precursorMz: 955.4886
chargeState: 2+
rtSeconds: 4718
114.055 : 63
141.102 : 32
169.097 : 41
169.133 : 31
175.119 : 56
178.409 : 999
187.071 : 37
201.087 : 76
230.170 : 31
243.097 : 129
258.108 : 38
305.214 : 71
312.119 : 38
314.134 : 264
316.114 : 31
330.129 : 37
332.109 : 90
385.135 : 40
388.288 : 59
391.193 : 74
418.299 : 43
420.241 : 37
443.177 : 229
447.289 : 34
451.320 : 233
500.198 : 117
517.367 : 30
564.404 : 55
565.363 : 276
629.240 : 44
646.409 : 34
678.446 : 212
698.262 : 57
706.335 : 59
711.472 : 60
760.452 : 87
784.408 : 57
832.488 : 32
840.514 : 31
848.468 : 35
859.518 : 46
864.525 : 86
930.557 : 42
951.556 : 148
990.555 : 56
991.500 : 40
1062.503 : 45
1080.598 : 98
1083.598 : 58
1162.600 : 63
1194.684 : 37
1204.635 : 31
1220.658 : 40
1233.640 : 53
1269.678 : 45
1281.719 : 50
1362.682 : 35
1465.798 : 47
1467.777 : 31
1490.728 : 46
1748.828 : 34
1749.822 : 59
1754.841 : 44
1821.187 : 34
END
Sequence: [TMTpro]-DLLSDLQDISDSER, probability 90%
Modified residues: a TMTpro tag on the N-terminus
Calculated monoisotopic mass: 1908.9601 Da
Precursor error: +1.3 ppm
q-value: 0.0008
Neutral mass: 1908.963 Da
Residues the ladder does not order: S4-D5, L6-D8, I9-D11, S12-E13
Explained peaks:
- y1, 175.119
- whole tag, 305.214
- y3, 391.193
- b1, 420.241
- b3, 646.409
- y6, 706.335
- b5, 848.468
- y9, 1062.503
- b8, 1204.635
- y13, 1490.728

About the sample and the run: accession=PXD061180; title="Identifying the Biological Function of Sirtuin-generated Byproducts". Taxonomy: Homo sapiens. Conditions of this sample: strain: HCT116; material: cell lysate; extract: soluble fraction after 48-58 °C heat gradient; multiplexed treatments: water control, O-acetyl-ADP-ribose, ADP-ribose, nicotinamide, NAD, AMP (1 mM each). Protein digestion was performed with trypsin. Precursors were fragmented using HCD; instrument: Orbitrap Fusion Lumos.